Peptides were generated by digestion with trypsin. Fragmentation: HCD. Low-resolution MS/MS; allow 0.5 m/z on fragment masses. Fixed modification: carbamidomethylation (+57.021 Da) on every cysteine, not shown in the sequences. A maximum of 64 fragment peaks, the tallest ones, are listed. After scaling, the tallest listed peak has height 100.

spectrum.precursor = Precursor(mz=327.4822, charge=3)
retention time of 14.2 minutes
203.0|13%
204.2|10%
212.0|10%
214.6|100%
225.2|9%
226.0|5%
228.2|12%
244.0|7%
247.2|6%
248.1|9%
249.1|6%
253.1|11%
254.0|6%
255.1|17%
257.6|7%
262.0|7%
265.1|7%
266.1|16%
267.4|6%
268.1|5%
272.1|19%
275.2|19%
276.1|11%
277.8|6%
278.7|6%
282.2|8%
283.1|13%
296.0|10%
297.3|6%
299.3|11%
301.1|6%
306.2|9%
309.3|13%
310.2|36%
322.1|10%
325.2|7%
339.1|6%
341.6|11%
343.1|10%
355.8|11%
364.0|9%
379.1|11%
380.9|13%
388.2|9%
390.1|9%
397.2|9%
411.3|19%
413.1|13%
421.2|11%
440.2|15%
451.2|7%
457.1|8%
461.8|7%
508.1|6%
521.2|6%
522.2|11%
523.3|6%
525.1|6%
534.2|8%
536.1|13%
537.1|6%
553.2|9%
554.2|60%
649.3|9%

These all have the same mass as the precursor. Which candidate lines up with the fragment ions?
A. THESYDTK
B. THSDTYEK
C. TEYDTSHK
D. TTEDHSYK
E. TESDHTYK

Choice D, TTEDHSYK. Count the b and y ions that match: 4 for A, 3 for B, 1 for C, 9 for D and 3 for E.

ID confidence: very strong
Fragment annotation: y2+ 310.2 | y3+ 397.2 | y4+ 534.2 | y5+ 649.3 | y5++ 325.2 | y7++ 440.2 | b2+ 203.0